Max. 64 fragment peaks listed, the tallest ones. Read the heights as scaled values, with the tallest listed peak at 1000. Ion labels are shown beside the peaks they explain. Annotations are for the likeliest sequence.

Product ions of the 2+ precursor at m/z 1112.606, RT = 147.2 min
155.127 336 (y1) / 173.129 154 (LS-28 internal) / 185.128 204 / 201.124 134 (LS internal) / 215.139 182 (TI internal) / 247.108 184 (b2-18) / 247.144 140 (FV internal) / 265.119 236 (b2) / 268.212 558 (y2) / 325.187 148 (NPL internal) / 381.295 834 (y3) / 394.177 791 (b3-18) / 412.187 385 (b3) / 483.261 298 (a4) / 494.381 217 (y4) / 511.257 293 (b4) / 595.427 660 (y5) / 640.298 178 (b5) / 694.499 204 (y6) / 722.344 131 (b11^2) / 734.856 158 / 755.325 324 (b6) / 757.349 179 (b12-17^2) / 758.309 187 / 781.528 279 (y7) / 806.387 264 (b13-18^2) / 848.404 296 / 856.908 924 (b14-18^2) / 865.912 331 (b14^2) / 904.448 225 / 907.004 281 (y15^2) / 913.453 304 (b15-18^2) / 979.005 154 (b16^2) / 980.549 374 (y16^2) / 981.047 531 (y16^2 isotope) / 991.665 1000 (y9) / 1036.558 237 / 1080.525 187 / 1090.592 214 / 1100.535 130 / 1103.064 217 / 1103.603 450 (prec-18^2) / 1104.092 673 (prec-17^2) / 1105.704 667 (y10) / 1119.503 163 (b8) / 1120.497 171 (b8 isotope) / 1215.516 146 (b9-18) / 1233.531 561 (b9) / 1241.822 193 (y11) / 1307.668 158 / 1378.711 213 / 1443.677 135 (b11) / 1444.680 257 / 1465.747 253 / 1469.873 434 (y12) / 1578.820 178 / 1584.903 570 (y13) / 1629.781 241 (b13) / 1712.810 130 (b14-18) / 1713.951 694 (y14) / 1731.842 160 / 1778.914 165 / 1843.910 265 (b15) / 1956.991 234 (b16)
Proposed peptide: YTFVEDC[Nethylmaleimide]K[Label:13C(6)15N(2)]NPLSVTILIK[Label:13C(6)15N(2)]
Probability: 99%
Monoisotopic mass: 2223.1832 Da
Matched intensity: 83%
Backbone bonds with an ion: 15 of 17
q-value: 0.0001
Organism: Drosophila melanogaster
Observed mass: 2223.197 Da
Stretches of unproven order: Y1-T2, P10-L11

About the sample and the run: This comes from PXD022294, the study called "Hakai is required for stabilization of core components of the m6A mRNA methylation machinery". Sample origin: Drosophila melanogaster. Recorded for this sample: strain: S2R+; material: cells; silac mix: Hakai knockdown (heavy) vs lacZ control knockdown (light), forward. The proteins underwent trypsin digestion. The mass spectrometer used was Q Exactive Plus, with HCD as the fragmentation method.